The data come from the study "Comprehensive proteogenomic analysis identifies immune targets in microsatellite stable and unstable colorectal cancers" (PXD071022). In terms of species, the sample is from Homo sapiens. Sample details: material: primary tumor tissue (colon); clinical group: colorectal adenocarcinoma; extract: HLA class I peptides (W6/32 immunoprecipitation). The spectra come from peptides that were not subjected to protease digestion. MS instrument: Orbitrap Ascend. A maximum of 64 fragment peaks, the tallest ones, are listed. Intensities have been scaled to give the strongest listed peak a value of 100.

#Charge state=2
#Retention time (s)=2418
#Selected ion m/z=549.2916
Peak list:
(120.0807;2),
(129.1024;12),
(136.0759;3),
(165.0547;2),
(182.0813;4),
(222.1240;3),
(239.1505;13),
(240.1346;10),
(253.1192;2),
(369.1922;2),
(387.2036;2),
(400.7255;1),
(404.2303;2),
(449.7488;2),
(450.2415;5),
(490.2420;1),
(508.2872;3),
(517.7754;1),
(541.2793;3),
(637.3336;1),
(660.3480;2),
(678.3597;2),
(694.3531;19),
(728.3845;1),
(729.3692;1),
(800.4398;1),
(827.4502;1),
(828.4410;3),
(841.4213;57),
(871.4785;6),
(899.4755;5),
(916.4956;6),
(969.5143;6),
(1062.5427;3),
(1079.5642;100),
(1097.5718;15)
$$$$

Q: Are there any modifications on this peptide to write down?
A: None.

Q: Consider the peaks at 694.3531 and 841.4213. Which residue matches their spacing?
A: Observed 147.0682, residue mass 147.0684, matched to phenylalanine (F).

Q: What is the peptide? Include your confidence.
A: QKFGERVAY [confident]

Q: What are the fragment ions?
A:
* 182.08 = y(1)
* 253.12 = y(2)
* 508.29 = y(4)
* 637.33 = y(5)
* 694.35 = y(6)
* 841.42 = y(7)
* 969.51 = y(8)
* 404.23 = b(3)
* 916.50 = b(8)
* 239.15 = b(2)-H2O
* 240.13 = b(2)-NH3
* 387.20 = b(3)-NH3
* 222.12 = b(4)-H2O 2+
* 728.38 = b(6)-H2O
* 729.37 = b(6)-NH3
* 827.45 = b(7)-H2O
* 828.44 = b(7)-NH3
* 899.48 = b(8)-NH3
* 449.75 = b(8)-H2O 2+
* 450.24 = b(8)-NH3 2+
* 1097.57 = prec
* 490.24 = internal FGER
* 120.08 = imm(F)
* 136.08 = imm(Y)

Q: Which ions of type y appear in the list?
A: y1, y2, y4, y5, y6, y7 and y8.

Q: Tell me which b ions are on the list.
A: b3 and b8.

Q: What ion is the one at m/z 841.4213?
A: The peak at m/z 841.4213 belongs to y(7), i.e. the last 7 residues (FGERVAY), charge 1+.